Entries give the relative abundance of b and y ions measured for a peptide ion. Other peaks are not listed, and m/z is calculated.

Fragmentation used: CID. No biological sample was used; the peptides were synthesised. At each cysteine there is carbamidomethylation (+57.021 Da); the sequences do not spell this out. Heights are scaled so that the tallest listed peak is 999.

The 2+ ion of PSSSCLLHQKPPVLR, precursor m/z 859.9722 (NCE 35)
288.203 (20)(y2) 359.156 (10)(b4)
387.271 (10)(y3) 484.324 (50)(y4)
487.798 (10)(y8(2+)) 519.187 (20)(b5)
544.340 (20)(y9(2+)) 581.377 (999)(y5)
600.882 (20)(y10(2+)) 618.314 (20)(b11(2+))
632.271 (50)(b6) 680.898 (50)(y11(2+))
709.472 (340)(y6) 716.374 (20)(b13(2+))
724.414 (30)(y12(2+)) 745.355 (100)(b7)
767.930 (130)(y13(2+)) 772.916 (30)(b14(2+))
811.446 (120)(y14(2+)) 837.531 (380)(y7)
882.414 (220)(b8) 974.589 (380)(y8)
1010.472 (320)(b9) 1087.673 (120)(y9)
1138.567 (500)(b10) 1200.758 (40)(y10)
1235.620 (30)(b11) 1360.788 (10)(y11)
1431.741 (10)(b13) 1447.820 (10)(y12)
1544.825 (70)(b14)

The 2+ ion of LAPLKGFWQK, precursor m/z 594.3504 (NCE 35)
395.265 (10)(b4) 397.221 (10)(y6(2+))
461.251 (10)(y3) 502.290 (999)(y8(2+))
537.808 (50)(y9(2+)) 665.341 (110)(y5)
793.436 (50)(y6) 906.520 (20)(y7)
913.529 (10)(b8) 1003.572 (80)(y8)
1041.588 (20)(b9)

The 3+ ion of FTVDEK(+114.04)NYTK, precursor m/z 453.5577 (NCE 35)
147.113 (30)(y1) 248.160 (60)(y2)
249.123 (220)(b2) 384.206 (70)(y5(2+))
411.224 (100)(y3) 417.703 (30)(b6(2+))
463.219 (60)(b4) 474.725 (20)(b7(2+))
506.241 (210)(y7(2+)) 525.267 (150)(y4)
556.256 (999)(b8(2+)) 592.261 (30)(b5)
606.780 (260)(b9(2+)) 767.405 (20)(y5)
896.447 (10)(y6) 1011.474 (20)(y7)

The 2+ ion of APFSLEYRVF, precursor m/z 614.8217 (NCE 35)
265.155 (106)(y2) 316.166 (153)(b3)
357.184 (82)(y5(2+)) 403.198 (106)(b4)
413.727 (59)(y6(2+)) 421.256 (200)(y3)
457.243 (47)(y7(2+)) 482.748 (823)(b8(2+))
516.282 (270)(b5) 530.777 (270)(y8(2+))
532.282 (999)(b9(2+)) 579.303 (858)(y9(2+))
584.319 (776)(y4) 645.324 (247)(b6)
713.362 (881)(y5) 808.388 (71)(b7)
826.446 (494)(y6) 913.478 (611)(y7)
964.489 (259)(b8) 1060.546 (353)(y8)
1063.557 (200)(b9)

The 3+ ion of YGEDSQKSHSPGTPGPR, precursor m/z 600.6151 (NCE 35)
213.627 (12)(y4(2+)) 221.092 (87)(b2)
272.172 (25)(y2) 329.193 (37)(y3)
341.188 (150)(y7(2+)) 350.135 (62)(b3)
384.704 (50)(y8(2+)) 426.246 (237)(y4)
448.193 (25)(b8(2+)) 453.233 (37)(y9(2+))
465.162 (112)(b4) 496.749 (25)(y10(2+))
516.723 (337)(b9(2+)) 527.294 (200)(y5)
552.194 (125)(b5) 560.239 (961)(b10(2+))
584.315 (237)(y6) 637.276 (37)(b12(2+))
668.342 (225)(y13(2+)) 680.252 (50)(b6)
681.368 (999)(y7) 687.800 (62)(b13(2+))
725.855 (312)(y14(2+)) 736.326 (37)(b14(2+))
764.837 (25)(b15(2+)) 768.400 (275)(y8)
790.377 (225)(y15(2+)) 808.347 (50)(b7)
813.363 (50)(b16(2+)) 818.887 (150)(y16(2+))
895.379 (25)(b8) 905.459 (25)(y9)
992.491 (12)(y10) 1032.438 (50)(b9)
1119.470 (75)(b10) 1120.586 (37)(y11)

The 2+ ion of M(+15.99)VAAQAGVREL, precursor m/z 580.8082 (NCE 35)
247.111 (210)(b2) 261.145 (40)(y2)
318.148 (300)(b3) 386.719 (20)(y7(2+))
389.185 (130)(b4) 417.246 (569)(y3)
422.238 (30)(y8(2+)) 450.740 (170)(b9(2+))
457.756 (90)(y9(2+)) 507.291 (60)(y10(2+))
515.261 (999)(b10(2+)) 516.314 (509)(y4)
517.244 (320)(b5) 573.336 (340)(y5)
588.281 (60)(b6) 644.373 (470)(y6)
645.302 (190)(b7) 744.371 (320)(b8)
772.431 (320)(y7) 843.468 (500)(y8)
900.472 (200)(b9) 914.505 (629)(y9)
1013.574 (30)(y10) 1029.515 (40)(b10)

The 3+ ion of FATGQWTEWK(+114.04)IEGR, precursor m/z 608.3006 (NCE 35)
175.119 (20)(y1) 219.113 (100)(b2)
232.140 (100)(y2) 237.637 (10)(y4(2+))
320.160 (40)(b3) 358.706 (90)(y5(2+))
361.183 (160)(y3) 451.746 (310)(y6(2+))
474.267 (360)(y4) 505.241 (50)(b5)
516.267 (150)(y7(2+)) 566.791 (130)(y8(2+))
659.831 (210)(y9(2+)) 675.317 (90)(b10(2+))
691.320 (50)(b6) 716.405 (140)(y5)
723.860 (80)(y10(2+)) 731.859 (50)(b11(2+))
752.371 (350)(y11(2+)) 792.367 (30)(b7)
796.381 (90)(b12(2+)) 802.894 (999)(y12(2+))
824.891 (50)(b13(2+)) 838.413 (110)(y13(2+))
902.484 (40)(y6) 921.410 (30)(b8)
1031.527 (20)(y7) 1107.489 (10)(b9)
1132.575 (30)(y8) 1318.654 (10)(y9)

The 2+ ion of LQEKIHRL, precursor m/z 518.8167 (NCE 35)
242.150 (250)(b2) 288.203 (190)(y2)
333.724 (30)(y5(2+)) 371.193 (180)(b3)
398.245 (160)(y6(2+)) 425.262 (529)(y3)
453.269 (450)(b7(2+)) 462.275 (999)(y7(2+))
499.287 (60)(b4) 538.346 (529)(y4)
612.372 (210)(b5) 666.441 (350)(y5)
749.430 (110)(b6) 795.484 (659)(y6)

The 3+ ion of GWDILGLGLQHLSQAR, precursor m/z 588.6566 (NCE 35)
244.108 (120)(b2) 246.156 (20)(y2)
356.198 (40)(y6(2+)) 359.135 (180)(b3)
374.215 (30)(y3) 420.228 (20)(y7(2+))
461.247 (100)(y4) 472.219 (180)(b4)
476.770 (200)(y8(2+)) 505.281 (470)(y9(2+))
561.823 (160)(y10(2+)) 574.331 (140)(y5)
642.325 (30)(b6) 646.875 (799)(y12(2+))
652.362 (20)(b12(2+)) 703.417 (330)(y13(2+))
711.390 (100)(y6) 755.409 (120)(b7)
760.931 (999)(y14(2+)) 795.425 (20)(b15(2+))
812.430 (50)(b8) 839.448 (50)(y7)
925.514 (10)(b9)

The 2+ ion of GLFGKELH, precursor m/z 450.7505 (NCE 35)
156.077 (170)(y1) 171.113 (50)(b2)
269.161 (190)(y2) 318.181 (30)(b3)
365.698 (999)(y6(2+)) 375.203 (20)(b4)
398.203 (30)(y3) 422.240 (80)(y7(2+))
503.298 (40)(b5) 526.298 (40)(y4)
583.320 (320)(y5) 632.340 (190)(b6)
730.388 (320)(y6) 745.424 (230)(b7)

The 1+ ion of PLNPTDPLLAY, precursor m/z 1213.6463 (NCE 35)
422.240 (20)(b4) 523.287 (40)(b5)
576.339 (260)(y5) 638.314 (899)(b6)
691.366 (50)(y6) 848.451 (210)(b8)
889.467 (280)(y8) 961.535 (529)(b9)
1003.509 (120)(y9) 1032.572 (999)(b10)